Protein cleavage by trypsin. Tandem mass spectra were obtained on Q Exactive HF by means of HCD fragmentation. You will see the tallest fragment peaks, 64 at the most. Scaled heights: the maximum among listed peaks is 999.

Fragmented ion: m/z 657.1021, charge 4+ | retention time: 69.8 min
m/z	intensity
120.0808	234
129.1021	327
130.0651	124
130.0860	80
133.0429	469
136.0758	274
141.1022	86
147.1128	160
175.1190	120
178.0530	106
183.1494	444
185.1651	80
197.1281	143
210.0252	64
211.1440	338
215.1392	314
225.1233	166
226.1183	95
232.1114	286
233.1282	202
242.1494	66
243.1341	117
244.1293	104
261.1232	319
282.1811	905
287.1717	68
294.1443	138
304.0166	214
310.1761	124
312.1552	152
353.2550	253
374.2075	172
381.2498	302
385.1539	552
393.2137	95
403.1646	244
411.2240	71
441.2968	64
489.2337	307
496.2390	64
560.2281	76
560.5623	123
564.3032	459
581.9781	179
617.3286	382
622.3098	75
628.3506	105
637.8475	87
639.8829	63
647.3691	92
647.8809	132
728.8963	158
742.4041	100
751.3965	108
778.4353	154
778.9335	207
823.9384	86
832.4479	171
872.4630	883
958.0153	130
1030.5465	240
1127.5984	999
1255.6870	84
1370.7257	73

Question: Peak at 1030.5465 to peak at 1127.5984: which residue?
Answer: That is a gap of 97.0519, so it matches proline (P) (residue mass 97.0528).

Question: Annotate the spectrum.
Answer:
| m/z | ion |
|---|---|
| 175.1190 | y1 |
| 622.3098 | y4 |
| 832.4479 | y6 |
| 1030.5465 | y8 |
| 1127.5984 | y9 |
| 564.3032 | y9^2 |
| 628.3506 | y10^2 |
| 742.4041 | y12^2 |
| 823.9384 | y13^2 |
| 872.4630 | y14^2 |
| 581.9781 | y14^3 |
| 243.1341 | b2 |
| 403.1646 | b3 |
| 1255.6870 | b11 |
| 225.1233 | b2-H2O |
| 385.1539 | b3-H2O |
| 215.1392 | a2 |
| 183.1494 | int. PL-CO |
| 197.1281 | int. VP |
| 211.1440 | int. PL |
| 233.1282 | int. PY-CO |
| 244.1293 | int. DK |
| 261.1232 | int. PY |
| 282.1811 | int. PLA |
| 374.2075 | int. PYL |
| 381.2498 | int. VPLA |
| 393.2137 | int. PPTP |
| 489.2337 | int. PYLD |
| 617.3286 | int. PYLDK |
| 120.0808 | immonium F |
| 133.0429 | immonium C(cam) |
| 136.0758 | immonium Y |

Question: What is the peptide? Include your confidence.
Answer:
1) ELC(+57.02)VPLAVPYLDKPPTPLHFYR (0.99)

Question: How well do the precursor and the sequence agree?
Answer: -1.2 ppm, based on a calculated m/z of 657.1029.